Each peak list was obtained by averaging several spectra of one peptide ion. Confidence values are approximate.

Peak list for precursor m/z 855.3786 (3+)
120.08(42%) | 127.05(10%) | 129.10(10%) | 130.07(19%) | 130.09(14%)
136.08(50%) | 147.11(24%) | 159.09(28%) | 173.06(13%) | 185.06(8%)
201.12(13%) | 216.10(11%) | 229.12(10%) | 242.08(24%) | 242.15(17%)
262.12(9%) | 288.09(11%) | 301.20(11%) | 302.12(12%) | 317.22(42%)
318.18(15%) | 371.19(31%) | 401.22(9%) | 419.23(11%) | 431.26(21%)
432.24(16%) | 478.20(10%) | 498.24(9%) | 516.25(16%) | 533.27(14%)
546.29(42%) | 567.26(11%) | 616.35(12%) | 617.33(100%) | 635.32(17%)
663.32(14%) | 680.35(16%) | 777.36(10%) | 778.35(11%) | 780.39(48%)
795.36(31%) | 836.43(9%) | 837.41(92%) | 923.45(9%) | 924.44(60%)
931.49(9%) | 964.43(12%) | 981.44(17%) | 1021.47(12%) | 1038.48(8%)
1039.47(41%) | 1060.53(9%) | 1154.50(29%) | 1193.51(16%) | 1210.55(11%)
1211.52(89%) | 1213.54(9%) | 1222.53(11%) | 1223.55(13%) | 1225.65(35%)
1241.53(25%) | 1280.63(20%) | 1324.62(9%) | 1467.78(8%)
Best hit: IGFTNFDWGSDLGDDSGYANN(+0.98)GIK (90%); alternatively IGFTNFDWGSDLGDDSGYAN(+0.98)NGIK (5%)
Mods: deamidation on N21
Matched intensity: 75%
Bonds covered: 19 of 23
Annotated peaks (top candidate): 147.11 y1 +K, 317.22 y3 +GI, 432.24 y4 +N(+0.98), 546.29 y5 +N, 617.33 y6 +A, 780.39 y7 +Y, 837.41 y8 +G, 924.44 y9 +S, 1039.47 y10 +D, 1154.50 y11 +D, 1211.52 y12 +G, 1324.62 y13 +L, 318.18 b3 +IGF, 419.23 b4 +T, 533.27 b5 +N, 680.35 b6 +F, 795.36 b7 +D, 981.44 b8 +W, 1038.48 b9 +G, 129.10 y1-H2O, 130.09 y1-NH3, 1193.51 y12-H2O, 401.22 b4-H2O, 516.25 b5-NH3, 663.32 b6-NH3, 777.36 b7-H2O, 778.35 b7-NH3, 964.43 b8-NH3, 1222.53 b11-H2O, 173.06 int GD, 201.12 int DL-CO, 216.10 int TN, 229.12 int DL, 262.12 int NF, 288.09 int GDD, 302.12 int DW, 478.20 int TNFD, 120.08 imm. F, 136.08 imm. Y, 159.09 imm. W, 1223.55 b11-H2O M+1

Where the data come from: Sample from Escherichia coli. Fragmentation was done with HCD.